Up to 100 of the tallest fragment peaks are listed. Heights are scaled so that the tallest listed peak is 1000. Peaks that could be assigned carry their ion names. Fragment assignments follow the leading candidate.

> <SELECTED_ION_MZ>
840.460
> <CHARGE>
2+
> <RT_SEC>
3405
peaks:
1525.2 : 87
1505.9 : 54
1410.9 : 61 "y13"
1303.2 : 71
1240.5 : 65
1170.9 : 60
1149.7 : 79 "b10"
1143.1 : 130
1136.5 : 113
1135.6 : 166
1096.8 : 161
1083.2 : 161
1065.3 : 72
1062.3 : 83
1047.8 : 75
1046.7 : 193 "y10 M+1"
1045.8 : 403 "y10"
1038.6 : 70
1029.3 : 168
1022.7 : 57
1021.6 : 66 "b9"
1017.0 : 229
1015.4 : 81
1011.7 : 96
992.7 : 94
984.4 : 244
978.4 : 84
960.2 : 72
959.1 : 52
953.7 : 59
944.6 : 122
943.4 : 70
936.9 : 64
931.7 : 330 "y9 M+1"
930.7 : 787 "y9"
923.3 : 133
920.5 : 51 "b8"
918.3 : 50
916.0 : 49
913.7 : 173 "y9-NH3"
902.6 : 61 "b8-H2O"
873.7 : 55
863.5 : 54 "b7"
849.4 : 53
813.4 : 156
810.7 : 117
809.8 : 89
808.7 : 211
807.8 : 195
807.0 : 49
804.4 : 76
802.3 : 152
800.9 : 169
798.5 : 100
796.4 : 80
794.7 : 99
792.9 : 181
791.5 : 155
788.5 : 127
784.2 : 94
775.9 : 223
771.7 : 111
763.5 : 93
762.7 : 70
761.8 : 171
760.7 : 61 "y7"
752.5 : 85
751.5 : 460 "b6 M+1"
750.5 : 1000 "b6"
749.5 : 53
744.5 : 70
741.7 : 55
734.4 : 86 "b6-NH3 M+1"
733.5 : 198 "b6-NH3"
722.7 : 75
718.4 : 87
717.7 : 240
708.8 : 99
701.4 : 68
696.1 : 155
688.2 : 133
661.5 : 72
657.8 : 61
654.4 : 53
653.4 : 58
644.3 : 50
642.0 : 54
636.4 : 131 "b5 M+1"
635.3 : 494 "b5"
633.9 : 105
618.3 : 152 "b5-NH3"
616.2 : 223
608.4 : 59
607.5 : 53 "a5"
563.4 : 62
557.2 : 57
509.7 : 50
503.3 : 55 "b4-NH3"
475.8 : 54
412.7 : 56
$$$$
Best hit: RLSYDDIGTKVVGTR
Certainty: 0.99
Lower-ranked matches: -
Modified residues: none; Chemical formula: C72H122N22O24; Monoisotopic mass: 1678.9002 Da; Share of listed intensity explained: 38%; Bond coverage: 7 of 14; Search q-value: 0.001; Measured neutral mass: 1678.905 Da

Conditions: Sample origin: Haloferax volcanii. Sample details: material: cytoplasmic extract, nickel affinity eluate; extract: His6-tag co-affinity isolation, tryptic digest. Proteins were cut into peptides with trypsin. The spectra come from LTQ Orbitrap Velos, and fragmentation was by CID. MS2 resolution: low (0.5 m/z tolerance).